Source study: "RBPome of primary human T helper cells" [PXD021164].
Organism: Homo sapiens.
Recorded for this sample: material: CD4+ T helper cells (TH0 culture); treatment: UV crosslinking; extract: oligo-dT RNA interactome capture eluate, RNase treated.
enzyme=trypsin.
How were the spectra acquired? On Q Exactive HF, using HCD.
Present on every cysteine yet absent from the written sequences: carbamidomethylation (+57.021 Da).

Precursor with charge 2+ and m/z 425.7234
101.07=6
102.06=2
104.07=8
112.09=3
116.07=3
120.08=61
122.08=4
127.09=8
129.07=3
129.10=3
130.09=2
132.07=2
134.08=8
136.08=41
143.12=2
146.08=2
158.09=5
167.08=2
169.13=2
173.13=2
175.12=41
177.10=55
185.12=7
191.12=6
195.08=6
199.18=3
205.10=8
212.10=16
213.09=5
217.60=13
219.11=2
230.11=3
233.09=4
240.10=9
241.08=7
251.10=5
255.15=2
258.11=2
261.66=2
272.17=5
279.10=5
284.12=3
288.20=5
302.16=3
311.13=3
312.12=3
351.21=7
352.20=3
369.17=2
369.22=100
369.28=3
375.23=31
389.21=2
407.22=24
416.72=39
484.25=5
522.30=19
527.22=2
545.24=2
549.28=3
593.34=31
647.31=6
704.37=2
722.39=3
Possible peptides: {"QEAFSIR": 0.99}
Modifications: none
Matched intensity: 42%
Backbone bonds with an ion: 6 of 6
Protein: Desmoplakin (DSP, P15924)
Position in protein: 309-315
Identified fragments:
101.07  a1
102.06  imm. E
112.09  imm. R-17
120.08  imm. F
158.09  y1-17
175.12  y1
191.12  AF-28 internal
219.11  AF internal
230.11  a2
240.10  b2-18
241.08  b2-17
258.11  b2
261.66  y4^2
288.20  y2
311.13  b3-18
312.12  b3-17
375.23  y3
416.72  precursor-18^2
522.30  y4
545.24  b5-18
593.34  y5
704.37  y6-18
722.39  y6